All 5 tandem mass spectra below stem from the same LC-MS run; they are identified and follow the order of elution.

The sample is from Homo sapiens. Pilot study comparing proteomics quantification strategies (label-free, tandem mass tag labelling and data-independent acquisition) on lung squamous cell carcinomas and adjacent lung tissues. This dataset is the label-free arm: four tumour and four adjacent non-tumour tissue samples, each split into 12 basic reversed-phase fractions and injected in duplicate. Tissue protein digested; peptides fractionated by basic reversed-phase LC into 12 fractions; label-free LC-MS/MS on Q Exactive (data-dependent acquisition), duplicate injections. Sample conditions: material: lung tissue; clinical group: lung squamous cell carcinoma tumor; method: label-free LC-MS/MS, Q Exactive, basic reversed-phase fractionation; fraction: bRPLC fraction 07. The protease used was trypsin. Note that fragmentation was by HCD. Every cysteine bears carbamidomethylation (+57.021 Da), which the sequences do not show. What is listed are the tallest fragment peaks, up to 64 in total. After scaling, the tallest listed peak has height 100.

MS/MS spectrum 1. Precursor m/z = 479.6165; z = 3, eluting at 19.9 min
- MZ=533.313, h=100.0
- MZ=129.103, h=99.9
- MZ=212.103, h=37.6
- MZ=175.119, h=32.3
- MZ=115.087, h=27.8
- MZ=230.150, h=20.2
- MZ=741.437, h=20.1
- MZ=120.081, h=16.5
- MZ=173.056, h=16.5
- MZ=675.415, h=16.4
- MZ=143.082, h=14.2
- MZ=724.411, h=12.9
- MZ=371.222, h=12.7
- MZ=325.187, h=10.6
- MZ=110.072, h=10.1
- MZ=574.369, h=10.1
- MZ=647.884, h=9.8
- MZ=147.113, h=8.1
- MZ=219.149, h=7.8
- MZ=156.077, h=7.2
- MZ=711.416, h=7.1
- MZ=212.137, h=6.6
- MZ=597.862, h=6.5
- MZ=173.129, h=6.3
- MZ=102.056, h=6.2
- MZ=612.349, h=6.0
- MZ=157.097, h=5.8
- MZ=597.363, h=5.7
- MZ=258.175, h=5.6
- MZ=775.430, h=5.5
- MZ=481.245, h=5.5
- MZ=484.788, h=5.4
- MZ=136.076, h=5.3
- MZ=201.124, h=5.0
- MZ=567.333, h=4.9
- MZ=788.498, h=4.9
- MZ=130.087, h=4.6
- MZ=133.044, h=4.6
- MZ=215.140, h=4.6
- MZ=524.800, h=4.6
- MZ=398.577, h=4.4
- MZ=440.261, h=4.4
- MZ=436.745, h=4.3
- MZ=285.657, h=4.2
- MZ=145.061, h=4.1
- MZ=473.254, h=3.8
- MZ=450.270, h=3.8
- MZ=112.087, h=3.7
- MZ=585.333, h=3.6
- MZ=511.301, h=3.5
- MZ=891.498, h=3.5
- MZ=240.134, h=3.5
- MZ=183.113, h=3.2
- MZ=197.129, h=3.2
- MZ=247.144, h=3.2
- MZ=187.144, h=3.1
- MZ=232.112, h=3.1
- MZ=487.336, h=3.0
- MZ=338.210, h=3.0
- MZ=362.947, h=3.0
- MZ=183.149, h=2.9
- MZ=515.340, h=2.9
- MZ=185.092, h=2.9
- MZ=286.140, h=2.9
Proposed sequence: [Carbamyl]-VTKPNIPEAIRR
Match probability: 99%
Could also be: none found
Marked peaks: 175.119 is y1 +R, 515.340 is y4 +AIR, 258.175 is y4²⁺, 741.437 is y6 +PE, 371.222 is y6²⁺, 484.788 is y8²⁺ +NI, 533.313 is y9²⁺ +P, 597.363 is y10²⁺ +K, 398.577 is y10³⁺, 647.884 is y11²⁺ +T, 143.082 is b1 +[Carbamyl]-V, 724.411 is y6-NH3, 524.800 is y9-NH3²⁺, 115.087 is a1, 325.187 is internal PNI, 102.056 is immonium E, 112.087 is immonium R-NH3, 597.862 is y10²⁺ isotope

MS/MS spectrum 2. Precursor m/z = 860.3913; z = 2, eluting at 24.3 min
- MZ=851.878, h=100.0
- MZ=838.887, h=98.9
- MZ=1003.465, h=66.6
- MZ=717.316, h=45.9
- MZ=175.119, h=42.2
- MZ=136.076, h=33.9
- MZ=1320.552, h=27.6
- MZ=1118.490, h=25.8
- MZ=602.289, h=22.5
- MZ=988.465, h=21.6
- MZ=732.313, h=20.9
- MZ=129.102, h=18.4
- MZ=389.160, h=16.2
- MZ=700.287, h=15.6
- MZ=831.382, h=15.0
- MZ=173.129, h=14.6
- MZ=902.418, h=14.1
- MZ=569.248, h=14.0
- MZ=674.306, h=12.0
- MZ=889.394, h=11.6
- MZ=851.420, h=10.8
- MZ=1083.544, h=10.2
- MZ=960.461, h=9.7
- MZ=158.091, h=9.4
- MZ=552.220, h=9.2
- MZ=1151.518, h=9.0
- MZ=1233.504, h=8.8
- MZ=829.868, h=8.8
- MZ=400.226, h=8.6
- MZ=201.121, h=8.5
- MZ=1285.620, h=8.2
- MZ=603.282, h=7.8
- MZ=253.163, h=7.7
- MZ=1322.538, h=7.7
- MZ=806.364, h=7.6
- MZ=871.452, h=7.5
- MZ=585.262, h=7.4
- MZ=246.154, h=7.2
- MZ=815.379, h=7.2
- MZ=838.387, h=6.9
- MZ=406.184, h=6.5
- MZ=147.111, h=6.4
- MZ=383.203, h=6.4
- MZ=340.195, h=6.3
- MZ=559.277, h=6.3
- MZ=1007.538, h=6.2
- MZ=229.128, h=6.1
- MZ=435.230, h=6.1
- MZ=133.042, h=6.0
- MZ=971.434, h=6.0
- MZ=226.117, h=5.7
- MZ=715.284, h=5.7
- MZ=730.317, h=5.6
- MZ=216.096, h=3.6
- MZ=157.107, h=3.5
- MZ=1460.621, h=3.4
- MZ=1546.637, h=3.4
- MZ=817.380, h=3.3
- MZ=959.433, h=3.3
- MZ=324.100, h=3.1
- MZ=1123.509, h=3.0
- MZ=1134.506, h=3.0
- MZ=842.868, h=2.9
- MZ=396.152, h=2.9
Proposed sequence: [Carbamyl]-SLRSDDTAVYYCAR
Match probability: 99%
Could also be: none found
Marked peaks: 175.119 is y1 +R, 246.154 is y2 +A, 406.184 is y3 +C, 569.248 is y4 +Y, 732.313 is y5 +Y, 831.382 is y6 +V, 902.418 is y7 +A, 1003.465 is y8 +T, 1118.490 is y9 +D, 1233.504 is y10 +D, 1320.552 is y11 +S, 400.226 is b3 +[Carbamyl]-SLR, 602.289 is b5 +SD, 717.316 is b6 +D, 889.394 is b8 +TA, 988.465 is b9 +V, 1151.518 is b10 +Y, 157.107 is y1-H2O, 158.091 is y1-NH3, 229.128 is y2-NH3, 389.160 is y3-NH3, 552.220 is y4-NH3, 715.284 is y5-NH3, 730.317 is y12-NH3²⁺, 226.117 is b2-H2O, 383.203 is b3-NH3, 585.262 is b5-NH3, 700.287 is b6-NH3, 971.434 is b9-NH3, 1134.506 is b10-NH3, 851.878 is p-NH3²⁺, 324.100 is internal YC, 133.042 is immonium C(cam), 136.076 is immonium Y

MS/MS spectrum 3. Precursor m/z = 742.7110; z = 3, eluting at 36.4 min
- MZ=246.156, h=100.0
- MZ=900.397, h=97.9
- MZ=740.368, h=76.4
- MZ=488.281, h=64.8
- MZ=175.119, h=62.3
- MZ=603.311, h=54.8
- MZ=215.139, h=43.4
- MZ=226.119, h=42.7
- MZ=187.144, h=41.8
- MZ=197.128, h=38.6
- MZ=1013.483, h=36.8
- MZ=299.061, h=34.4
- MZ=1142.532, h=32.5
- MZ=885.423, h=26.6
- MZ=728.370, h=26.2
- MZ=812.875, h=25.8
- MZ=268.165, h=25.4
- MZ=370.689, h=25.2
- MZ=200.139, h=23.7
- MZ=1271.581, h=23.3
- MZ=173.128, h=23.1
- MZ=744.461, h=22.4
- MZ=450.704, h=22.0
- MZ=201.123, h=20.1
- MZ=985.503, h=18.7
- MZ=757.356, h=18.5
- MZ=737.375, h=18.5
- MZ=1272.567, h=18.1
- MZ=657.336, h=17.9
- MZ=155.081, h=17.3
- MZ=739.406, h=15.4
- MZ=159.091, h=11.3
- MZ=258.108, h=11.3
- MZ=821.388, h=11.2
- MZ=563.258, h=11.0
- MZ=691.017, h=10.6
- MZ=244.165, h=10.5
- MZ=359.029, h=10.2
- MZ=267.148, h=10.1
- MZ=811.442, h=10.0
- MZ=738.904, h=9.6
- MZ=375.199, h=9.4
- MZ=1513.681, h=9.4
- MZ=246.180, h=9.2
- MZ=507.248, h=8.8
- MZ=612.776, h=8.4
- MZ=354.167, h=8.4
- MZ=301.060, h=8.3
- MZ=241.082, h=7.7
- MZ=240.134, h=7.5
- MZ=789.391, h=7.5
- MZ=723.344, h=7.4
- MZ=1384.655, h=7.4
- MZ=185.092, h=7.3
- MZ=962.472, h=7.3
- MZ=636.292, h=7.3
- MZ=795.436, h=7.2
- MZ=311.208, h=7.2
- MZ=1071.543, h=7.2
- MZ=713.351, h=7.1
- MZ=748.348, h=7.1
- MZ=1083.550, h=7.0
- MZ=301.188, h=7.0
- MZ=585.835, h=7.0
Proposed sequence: [Carbamyl]-LTAKKQELEEICHDLEAR
Match probability: 99%
Could also be: none found
Marked peaks: 175.119 is y1 +R, 246.156 is y2 +A, 375.199 is y3 +E, 488.281 is y4 +L, 603.311 is y5 +D, 740.368 is y6 +H, 370.689 is y6²⁺, 900.397 is y7 +C, 450.704 is y7²⁺, 1013.483 is y8 +I, 507.248 is y8²⁺, 1142.532 is y9 +E, 1271.581 is y10 +E, 636.292 is y10²⁺, 1384.655 is y11 +L, 1513.681 is y12 +E, 757.356 is y12²⁺, 821.388 is y13²⁺ +Q, 885.423 is y14²⁺ +K, 723.344 is y6-NH3, 563.258 is y9-NH3²⁺, 748.348 is y12-H2O²⁺, 812.875 is y13-NH3²⁺, 240.134 is b2-H2O, 301.188 is a3, 200.139 is internal AK, 258.108 is internal QE

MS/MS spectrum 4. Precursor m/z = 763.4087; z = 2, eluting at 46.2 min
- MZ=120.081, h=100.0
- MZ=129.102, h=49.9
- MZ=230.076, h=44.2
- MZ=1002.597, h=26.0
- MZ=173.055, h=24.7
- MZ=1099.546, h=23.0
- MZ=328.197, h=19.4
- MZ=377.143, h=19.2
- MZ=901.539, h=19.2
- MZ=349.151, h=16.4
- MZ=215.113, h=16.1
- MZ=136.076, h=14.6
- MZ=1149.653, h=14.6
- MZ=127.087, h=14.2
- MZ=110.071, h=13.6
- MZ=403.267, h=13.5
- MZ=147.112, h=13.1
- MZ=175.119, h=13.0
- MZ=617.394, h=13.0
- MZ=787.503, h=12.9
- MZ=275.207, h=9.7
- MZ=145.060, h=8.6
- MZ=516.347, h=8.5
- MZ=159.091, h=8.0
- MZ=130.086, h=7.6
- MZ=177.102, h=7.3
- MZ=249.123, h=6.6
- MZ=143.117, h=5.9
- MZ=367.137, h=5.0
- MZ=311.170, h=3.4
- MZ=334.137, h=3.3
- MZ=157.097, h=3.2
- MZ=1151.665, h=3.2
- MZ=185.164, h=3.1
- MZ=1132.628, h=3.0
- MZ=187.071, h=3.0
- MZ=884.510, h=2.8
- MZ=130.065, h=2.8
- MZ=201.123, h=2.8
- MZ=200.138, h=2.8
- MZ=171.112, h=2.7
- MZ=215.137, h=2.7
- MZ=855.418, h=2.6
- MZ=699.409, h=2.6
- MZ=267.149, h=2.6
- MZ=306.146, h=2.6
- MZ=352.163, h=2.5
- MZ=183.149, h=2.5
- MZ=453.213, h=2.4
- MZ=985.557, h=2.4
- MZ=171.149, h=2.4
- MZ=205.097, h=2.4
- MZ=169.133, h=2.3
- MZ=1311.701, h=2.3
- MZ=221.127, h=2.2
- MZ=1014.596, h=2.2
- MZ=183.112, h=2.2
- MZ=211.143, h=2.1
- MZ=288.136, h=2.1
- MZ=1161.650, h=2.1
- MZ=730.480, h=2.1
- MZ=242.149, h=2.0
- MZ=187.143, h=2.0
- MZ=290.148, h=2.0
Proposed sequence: [Carbamyl]-EGFFTNGLTLGAKK
Match probability: 90%
Could also be: none found
Marked peaks: 147.112 is y1 +K, 275.207 is y2 +K, 403.267 is y4 +GA, 516.347 is y5 +L, 617.394 is y6 +T, 730.480 is y7 +L, 787.503 is y8 +G, 901.539 is y9 +N, 1002.597 is y10 +T, 1149.653 is y11 +F, 173.055 is b1 +[Carbamyl]-E, 230.076 is b2 +G, 377.143 is b3 +F, 129.102 is y1-H2O, 130.086 is y1-NH3, 884.510 is y9-NH3, 985.557 is y10-NH3, 1132.628 is y11-NH3, 145.060 is a1, 349.151 is a3, 143.117 is internal GL-CO, 171.112 is internal GL, 177.102 is internal GF-CO, 187.143 is internal LT-CO, 200.138 is internal AK, 205.097 is internal GF, 215.137 is internal LT, 221.127 is internal FT-CO, 242.149 is internal LGA, 249.123 is internal FT, 352.163 is internal GFF, 453.213 is internal GFFT, 120.081 is immonium F

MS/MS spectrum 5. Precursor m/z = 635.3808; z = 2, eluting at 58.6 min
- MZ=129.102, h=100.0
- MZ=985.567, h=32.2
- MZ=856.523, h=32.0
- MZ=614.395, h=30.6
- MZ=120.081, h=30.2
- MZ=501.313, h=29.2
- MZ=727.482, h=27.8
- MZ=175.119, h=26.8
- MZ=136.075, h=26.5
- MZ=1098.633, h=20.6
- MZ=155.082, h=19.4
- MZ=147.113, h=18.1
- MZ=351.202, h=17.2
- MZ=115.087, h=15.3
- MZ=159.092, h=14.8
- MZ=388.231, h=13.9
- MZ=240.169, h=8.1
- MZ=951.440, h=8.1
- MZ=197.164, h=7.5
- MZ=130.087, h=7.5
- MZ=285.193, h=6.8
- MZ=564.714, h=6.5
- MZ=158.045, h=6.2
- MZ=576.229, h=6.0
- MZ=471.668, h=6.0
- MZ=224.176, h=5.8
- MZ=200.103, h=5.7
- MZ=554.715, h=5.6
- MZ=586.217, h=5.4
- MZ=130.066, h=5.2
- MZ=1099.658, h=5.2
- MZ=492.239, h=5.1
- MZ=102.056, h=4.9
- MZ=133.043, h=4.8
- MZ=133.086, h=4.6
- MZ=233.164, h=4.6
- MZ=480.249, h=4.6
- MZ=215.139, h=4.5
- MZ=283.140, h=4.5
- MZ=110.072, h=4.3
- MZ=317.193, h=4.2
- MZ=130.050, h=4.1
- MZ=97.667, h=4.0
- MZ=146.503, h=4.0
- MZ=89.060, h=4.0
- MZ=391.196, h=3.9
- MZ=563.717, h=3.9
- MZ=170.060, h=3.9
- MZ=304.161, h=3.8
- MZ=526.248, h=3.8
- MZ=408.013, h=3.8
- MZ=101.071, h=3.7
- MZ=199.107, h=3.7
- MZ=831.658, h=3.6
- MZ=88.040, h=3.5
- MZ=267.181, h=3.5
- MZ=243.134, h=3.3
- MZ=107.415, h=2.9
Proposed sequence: [Carbamyl]-KLEELLLAAAR
Match probability: 99%
Could also be: none found
Marked peaks: 175.119 is y1 +R, 317.193 is y3 +AA, 388.231 is y4 +A, 501.313 is y5 +L, 614.395 is y6 +L, 727.482 is y7 +L, 856.523 is y8 +E, 985.567 is y9 +E, 285.193 is b2 +[Carbamyl]-KL, 267.181 is b2-H2O, 526.248 is b4-NH3, 102.056 is immonium E